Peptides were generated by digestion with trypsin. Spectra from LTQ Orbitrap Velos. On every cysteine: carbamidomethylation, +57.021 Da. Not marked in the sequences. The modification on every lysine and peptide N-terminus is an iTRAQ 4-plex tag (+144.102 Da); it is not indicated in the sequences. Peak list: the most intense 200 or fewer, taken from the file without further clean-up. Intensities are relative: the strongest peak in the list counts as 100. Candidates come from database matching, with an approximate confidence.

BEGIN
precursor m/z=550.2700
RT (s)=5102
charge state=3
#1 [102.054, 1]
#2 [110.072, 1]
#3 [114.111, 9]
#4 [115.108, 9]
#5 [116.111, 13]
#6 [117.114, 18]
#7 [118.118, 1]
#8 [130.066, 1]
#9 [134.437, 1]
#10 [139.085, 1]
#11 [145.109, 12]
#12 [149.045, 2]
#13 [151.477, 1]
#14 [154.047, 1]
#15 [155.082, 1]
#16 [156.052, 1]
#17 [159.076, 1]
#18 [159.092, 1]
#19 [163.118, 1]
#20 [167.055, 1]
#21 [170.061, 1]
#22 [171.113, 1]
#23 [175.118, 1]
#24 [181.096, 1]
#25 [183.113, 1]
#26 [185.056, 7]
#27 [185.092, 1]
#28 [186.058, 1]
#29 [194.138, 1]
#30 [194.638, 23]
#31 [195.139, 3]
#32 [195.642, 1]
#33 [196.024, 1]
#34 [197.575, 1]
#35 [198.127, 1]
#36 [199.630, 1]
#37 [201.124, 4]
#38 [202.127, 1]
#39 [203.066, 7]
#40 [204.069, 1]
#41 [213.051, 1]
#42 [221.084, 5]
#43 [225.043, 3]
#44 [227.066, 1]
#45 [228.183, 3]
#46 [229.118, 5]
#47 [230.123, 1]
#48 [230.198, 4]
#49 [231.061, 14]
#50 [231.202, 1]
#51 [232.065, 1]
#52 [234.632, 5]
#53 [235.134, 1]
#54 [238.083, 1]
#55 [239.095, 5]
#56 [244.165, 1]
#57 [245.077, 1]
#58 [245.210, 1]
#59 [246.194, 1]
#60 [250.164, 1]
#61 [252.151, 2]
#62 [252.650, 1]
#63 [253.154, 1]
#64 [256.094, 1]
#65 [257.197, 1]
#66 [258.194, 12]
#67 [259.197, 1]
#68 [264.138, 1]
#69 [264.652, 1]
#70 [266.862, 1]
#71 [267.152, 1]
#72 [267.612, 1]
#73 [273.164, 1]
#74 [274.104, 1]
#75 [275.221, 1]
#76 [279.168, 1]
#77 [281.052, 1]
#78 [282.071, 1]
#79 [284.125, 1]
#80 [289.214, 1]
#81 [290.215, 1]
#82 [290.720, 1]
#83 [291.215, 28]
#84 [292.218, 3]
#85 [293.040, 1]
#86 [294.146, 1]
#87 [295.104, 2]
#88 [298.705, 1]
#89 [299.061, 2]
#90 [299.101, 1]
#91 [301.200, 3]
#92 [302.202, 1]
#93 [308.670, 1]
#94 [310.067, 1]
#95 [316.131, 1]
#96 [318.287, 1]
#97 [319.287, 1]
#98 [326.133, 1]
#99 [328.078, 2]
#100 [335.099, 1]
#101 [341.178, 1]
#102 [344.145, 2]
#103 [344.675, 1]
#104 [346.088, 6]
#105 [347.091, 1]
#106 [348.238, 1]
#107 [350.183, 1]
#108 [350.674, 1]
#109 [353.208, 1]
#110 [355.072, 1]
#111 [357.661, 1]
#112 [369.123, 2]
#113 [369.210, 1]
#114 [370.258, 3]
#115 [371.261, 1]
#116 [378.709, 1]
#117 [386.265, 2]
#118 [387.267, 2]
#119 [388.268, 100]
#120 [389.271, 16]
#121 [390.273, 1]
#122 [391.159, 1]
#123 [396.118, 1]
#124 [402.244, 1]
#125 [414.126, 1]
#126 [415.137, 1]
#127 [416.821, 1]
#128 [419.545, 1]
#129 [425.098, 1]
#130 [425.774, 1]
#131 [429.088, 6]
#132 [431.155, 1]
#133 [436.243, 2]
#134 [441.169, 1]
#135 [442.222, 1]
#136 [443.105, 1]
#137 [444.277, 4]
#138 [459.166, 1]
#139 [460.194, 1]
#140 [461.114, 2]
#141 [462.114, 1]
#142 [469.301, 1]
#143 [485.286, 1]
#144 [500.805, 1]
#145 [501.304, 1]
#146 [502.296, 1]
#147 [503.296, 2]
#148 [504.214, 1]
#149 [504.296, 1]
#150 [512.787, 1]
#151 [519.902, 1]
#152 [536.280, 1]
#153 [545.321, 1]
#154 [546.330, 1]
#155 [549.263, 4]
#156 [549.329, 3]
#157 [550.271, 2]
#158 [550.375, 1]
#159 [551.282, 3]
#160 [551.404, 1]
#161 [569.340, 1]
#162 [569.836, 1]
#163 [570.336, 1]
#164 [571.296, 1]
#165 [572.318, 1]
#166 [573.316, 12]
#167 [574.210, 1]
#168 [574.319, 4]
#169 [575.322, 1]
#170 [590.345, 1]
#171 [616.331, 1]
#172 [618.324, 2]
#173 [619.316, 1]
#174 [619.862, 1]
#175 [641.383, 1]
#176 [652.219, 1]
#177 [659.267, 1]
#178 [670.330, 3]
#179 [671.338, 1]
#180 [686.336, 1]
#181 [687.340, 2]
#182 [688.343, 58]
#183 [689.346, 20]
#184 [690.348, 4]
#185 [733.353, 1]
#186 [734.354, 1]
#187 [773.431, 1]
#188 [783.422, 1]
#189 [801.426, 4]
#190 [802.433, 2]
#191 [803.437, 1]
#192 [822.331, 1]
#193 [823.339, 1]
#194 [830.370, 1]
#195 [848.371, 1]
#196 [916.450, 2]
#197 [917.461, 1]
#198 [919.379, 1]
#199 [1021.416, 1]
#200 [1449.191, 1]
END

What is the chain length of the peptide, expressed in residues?
11 residues.

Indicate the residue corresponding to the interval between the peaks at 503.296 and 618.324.
The match is aspartate (D): gap 115.028, residue mass 115.027.

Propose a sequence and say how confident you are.
IWEDLDDDDPK (almost certain, 99%)

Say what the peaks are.
102.054 immonium E
114.111 reporter
115.108 reporter
116.111 reporter
117.114 reporter
118.118 reporter isotope
145.109 whole tag
159.092 immonium W
194.638 y2^2
195.139 y2^2 isotope
195.642 y2^2 2nd isotope
201.124 int. DL-CO
202.127 int. DL-CO isotope
203.066 int. DD-CO
204.069 int. DD-CO isotope
227.066 int. ED-H2O
229.118 int. DL
230.123 int. DL isotope
230.198 a1
231.061 int. DD
231.202 a1 isotope
232.065 int. DD isotope
245.077 int. ED
252.151 y3^2
252.650 y3^2 isotope
258.194 b1
259.197 b1 isotope
291.215 y1
292.218 y1 isotope
316.131 int. WE
344.145 int. DLD
346.088 int. DDD
347.091 int. DDD isotope
370.258 y2-H2O
371.261 y2-H2O isotope
388.268 y2
389.271 y2 isotope
390.273 y2 2nd isotope
431.155 int. WED
444.277 b2
459.166 int. DLDD
461.114 int. DDDD
462.114 int. DDDD isotope
485.286 y3-H2O
503.296 y3
504.296 y3 isotope
545.321 a3
546.330 a3 isotope
550.271 prec^3
573.316 b3
574.319 b3 isotope
575.322 b3 2nd isotope
618.324 y4
670.330 b4-H2O
671.338 b4-H2O isotope
688.343 b4
689.346 b4 isotope
690.348 b4 2nd isotope
733.353 y5
734.354 y5 isotope
773.431 a5
783.422 b5-H2O
801.426 b5
802.433 b5 isotope
803.437 b5 2nd isotope
830.370 y6-H2O
848.371 y6
916.450 b6
917.461 b6 isotope